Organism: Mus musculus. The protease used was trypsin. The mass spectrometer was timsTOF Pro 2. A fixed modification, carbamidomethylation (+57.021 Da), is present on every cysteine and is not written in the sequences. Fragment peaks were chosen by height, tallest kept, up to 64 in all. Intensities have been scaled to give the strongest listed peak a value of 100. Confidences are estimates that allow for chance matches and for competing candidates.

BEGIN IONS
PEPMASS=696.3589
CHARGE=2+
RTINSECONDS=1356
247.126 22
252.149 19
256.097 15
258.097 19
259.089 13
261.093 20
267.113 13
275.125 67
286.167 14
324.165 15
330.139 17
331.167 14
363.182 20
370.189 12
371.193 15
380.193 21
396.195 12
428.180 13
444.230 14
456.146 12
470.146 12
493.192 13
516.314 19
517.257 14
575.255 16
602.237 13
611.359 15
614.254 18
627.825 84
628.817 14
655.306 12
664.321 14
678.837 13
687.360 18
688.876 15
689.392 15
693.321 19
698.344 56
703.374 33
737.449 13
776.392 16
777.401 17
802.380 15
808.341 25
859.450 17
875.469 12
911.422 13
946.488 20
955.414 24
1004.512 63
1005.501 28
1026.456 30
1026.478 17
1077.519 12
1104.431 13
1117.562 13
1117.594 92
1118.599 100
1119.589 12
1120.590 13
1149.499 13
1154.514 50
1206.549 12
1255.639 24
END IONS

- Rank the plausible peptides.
  HHLEVMEELVR
How sure: 99%

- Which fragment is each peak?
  {"a2": 247.126, "b2": 275.125, "y6-NH3²⁺": 380.193, "y4": 516.314, "b4": 517.257, "y10²⁺": 627.825, "parent-H2O²⁺": 687.360, "y6": 776.392, "y7": 875.469, "y8": 1004.512, "y9": 1117.594, "y9 M+1": 1118.599}

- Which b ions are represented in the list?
  b2 and b4.

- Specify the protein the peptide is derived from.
  Beta-glucuronidase (Gusb, P12265), residues 421 to 431.

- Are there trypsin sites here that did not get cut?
  No.

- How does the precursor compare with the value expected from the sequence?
  From the calculated m/z, 696.3586, an error of +0.4 ppm follows.